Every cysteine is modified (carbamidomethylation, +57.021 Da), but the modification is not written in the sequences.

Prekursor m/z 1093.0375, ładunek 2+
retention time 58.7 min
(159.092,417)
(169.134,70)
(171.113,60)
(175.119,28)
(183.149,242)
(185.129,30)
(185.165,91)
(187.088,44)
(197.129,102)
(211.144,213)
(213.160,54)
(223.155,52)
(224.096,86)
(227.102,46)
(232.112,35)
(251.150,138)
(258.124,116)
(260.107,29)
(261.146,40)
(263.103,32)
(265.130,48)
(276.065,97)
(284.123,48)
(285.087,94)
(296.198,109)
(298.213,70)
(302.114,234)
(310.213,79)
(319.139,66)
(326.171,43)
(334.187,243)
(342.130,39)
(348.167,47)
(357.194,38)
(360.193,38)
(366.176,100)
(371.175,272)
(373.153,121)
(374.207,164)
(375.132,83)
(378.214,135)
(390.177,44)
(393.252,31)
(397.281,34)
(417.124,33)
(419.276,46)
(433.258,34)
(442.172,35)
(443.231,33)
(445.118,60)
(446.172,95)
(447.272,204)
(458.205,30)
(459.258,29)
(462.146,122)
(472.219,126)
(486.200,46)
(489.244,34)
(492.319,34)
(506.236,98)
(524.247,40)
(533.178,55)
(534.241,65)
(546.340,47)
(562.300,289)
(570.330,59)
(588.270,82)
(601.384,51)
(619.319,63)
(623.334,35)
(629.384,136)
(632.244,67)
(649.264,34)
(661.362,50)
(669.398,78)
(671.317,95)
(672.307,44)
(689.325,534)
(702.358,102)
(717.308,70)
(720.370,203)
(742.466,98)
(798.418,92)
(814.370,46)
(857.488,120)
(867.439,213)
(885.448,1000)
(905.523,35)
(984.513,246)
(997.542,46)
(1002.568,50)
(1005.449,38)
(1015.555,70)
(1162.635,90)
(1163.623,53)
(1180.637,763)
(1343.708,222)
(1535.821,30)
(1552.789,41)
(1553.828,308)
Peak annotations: 159.092 is immonium W, 171.113 is b2, 296.198 is int(PVV), 334.187 is int(PVH), 357.194 is b3, 360.193 is int(YPV), 366.176 is int(HLD), 371.175 is int(CPI), 373.153 is int(AWD), 374.207 is int(PIY), 393.252 is int(PVVP), 433.258 is int(VPVH), 447.272 is int(PVHL), 459.258 is int(YPVV), 462.146 is int(WDC), 472.219 is b4, 486.200 is int(DCPI), 492.319 is int(PVVPV), 533.178 is int(AWDC), 534.241 is int(CPIY), 562.300 is int(PVHLD), 570.330 is int(PIYPV), 619.319 is int(PVHLDG), 632.244 is b5, 669.398 is int(PIYPVV), 671.317 is y6-H2O, 689.325 is y6, 867.439 is y8-H2O, 885.448 is y8, 984.513 is y9, 1005.449 is b8, 1162.635 is y11-H2O, 1180.637 is y11, 1343.708 is y12, 1535.821 is y14-H2O, 1553.828 is y14
Leading candidate: VAWDCPIYPVVPVHLDGTF
Estimated probability: 90%
Precursor mass error: -5.0 ppm
Matched intensity: 58%
Bond coverage: 9 of 18
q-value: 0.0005
Observed mass: 2184.060 Da

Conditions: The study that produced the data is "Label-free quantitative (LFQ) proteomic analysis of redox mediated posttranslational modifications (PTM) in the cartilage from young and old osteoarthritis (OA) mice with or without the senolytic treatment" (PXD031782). Organism(s): Mus musculus. The protease used was trypsin. The instrument used was Q Exactive HF.